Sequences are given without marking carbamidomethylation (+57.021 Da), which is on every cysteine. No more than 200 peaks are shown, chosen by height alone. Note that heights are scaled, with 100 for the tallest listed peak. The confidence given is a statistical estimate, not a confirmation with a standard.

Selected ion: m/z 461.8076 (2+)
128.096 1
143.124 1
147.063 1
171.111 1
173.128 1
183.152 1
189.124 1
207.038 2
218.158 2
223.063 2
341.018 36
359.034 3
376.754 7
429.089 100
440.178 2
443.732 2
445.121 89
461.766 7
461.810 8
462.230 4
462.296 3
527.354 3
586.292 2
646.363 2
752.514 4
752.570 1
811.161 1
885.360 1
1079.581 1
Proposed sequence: AVPKPVLAK
Probability: 90%
PTMs: none
Chemical formula: C44H79N11O10
Precursor mass error: -0.5 ppm
Share of listed intensity explained: 8%
Bonds covered: 2 of 8
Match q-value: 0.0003
Stretches of unproven order: A1-V2, P3-K4, P5-K9
Annotation: 527.354 is y5, 752.514 is y7, 376.754 is y7^2+, 171.111 is b2, 461.810 is parent^2+

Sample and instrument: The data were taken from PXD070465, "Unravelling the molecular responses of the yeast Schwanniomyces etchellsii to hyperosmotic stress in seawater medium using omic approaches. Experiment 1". Conditions of this sample: organism: Schwanniomyces etchellsii; strain: CECT 11406; material: yeast cells. The protease used was trypsin. Acquisition was done on TripleTOF 6600+.